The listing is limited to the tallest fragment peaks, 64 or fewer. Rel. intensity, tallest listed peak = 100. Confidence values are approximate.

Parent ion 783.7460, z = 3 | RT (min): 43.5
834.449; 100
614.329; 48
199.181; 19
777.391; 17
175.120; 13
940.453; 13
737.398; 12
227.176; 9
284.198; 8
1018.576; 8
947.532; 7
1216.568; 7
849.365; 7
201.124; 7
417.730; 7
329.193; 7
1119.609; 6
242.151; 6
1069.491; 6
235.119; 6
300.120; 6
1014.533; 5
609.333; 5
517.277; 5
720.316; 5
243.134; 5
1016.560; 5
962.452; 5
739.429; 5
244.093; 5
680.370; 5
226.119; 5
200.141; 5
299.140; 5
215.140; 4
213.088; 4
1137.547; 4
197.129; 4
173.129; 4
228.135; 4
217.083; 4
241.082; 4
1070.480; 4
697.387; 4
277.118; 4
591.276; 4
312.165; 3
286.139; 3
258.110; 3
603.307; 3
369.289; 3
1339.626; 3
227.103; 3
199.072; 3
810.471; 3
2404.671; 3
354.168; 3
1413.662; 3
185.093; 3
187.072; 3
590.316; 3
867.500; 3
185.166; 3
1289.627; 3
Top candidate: IIGLDQVAGM(+15.99)SETALPGAFK(+58.01)TR (70%)
What each peak is: 834.449 y7 | 199.181 a2 | 175.120 y1 | 737.398 y6 | 227.176 b2 | 284.198 b3 | 1018.576 y9 | 947.532 y8 | 417.730 y7++ | 1119.609 y10 | 1014.533 b10 | 609.333 y4 | 739.429 b7 | 244.093 DQ internal | 680.370 y5 | 226.119 PGA internal | 200.141 QV-CO internal | 228.135 QV internal | 217.083 SE internal | 286.139 GLD internal | 199.072 SE-H2O internal | 810.471 b8 | 867.500 b9

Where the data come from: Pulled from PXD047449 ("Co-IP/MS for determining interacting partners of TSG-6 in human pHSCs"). Species sampled: Homo sapiens. Sample conditions: material: primary hepatic stellate cells; treatment: recombinant His-tagged TSG-6; time: 2 h; extract: anti-His tag co-immunoprecipitation. Cleaved with trypsin. Peptides were fragmented with HCD and the spectra were recorded on Orbitrap Fusion.